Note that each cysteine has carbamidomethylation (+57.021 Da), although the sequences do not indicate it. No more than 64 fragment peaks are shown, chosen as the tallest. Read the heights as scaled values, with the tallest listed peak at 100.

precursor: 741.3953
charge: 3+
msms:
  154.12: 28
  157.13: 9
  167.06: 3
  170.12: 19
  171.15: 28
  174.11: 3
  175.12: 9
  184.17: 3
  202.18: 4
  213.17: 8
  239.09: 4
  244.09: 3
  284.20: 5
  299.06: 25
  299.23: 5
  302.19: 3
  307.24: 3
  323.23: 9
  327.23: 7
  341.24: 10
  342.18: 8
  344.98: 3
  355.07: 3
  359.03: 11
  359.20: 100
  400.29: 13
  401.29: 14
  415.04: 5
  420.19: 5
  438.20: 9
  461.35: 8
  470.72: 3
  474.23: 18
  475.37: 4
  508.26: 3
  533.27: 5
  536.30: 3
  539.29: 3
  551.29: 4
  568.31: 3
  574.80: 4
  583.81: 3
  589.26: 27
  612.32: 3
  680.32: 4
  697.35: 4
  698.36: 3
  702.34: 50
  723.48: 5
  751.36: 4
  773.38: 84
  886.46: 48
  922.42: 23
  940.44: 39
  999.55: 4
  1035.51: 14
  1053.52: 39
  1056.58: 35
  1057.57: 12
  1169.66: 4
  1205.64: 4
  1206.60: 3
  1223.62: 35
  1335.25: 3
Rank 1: QPGATLEAGDILGILALDDPSR
Chance of being right: 99%
Other possibilities: none
Calculated monoisotopic mass: 2221.1590 Da
Mass error: +2.3 ppm
Matched intensity: 67%
Measured neutral mass: 2221.164 Da
Order taken from the database: Q1-L6, A8-D10, P20-S21
Assigned peaks:
y1 +R 175.12
y3 +PS 359.20
y4 +D 474.23
y5 +D 589.26
y6 +L 702.34
y7 +A 773.38
y8 +L 886.46
y9 +I 999.55
y10 +G 1056.58
y11 +L 1169.66
b6 568.31
b7 +E 697.35
b10 +AGD 940.44
b11 +I 1053.52
b13 +LG 1223.62
y3-NH3 342.18
b5-NH3 438.20
b6-NH3 551.29
b7-NH3 680.32
b8-NH3 751.36
b10-H2O 922.42
b11-H2O 1035.51
b13-NH3 1206.60
AGD internal 244.09
ILG internal 284.20

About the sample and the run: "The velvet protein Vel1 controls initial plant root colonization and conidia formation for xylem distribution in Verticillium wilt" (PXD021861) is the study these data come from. organism=Verticillium dahliae JR2. Proteolysis was carried out with trypsin. Run on Q Exactive HF. Processing: isotope clusters collapsed and converted to charge 1; other peaks left as measured.